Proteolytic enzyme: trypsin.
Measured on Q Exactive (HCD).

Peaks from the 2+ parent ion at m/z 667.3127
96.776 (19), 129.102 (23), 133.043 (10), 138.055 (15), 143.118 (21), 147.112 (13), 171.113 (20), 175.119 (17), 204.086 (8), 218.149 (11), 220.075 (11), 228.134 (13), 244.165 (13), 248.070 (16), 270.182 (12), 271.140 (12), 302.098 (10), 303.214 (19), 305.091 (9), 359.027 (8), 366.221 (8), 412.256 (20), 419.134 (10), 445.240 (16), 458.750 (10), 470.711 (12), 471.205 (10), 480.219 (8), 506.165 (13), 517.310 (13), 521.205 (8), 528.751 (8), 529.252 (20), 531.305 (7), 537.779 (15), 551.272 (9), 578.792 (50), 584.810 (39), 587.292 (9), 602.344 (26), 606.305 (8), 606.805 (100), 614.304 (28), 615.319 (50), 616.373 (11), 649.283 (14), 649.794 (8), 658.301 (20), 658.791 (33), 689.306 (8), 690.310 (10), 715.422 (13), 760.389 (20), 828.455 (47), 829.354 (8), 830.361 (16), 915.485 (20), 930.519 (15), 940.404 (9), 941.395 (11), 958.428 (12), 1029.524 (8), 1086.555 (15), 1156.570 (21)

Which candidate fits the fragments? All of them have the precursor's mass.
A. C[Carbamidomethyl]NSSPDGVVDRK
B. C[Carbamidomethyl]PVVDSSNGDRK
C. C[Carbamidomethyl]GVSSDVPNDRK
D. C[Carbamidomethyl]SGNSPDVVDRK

Choose D, C[Carbamidomethyl]SGNSPDVVDRK. Matched fragment ions of the b and y series: 5 for A, 3 for B, 3 for C and 13 for D.

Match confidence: confident
Matched peaks:
828.455 → y7+
658.791 → precursor-NH3++
129.102 → y1-H2O+
1156.570 → y11-NH3+
915.485 → y8+
658.301 → precursor-H2O++
303.214 → y2+
248.070 → b2+
1086.555 → y10+
506.165 → b5+
147.112 → y1+
517.310 → y4+
220.075 → a2+
616.373 → y5+
133.043 → a1+
419.134 → b4+
305.091 → b3+
587.292 → y11++
1029.524 → y9+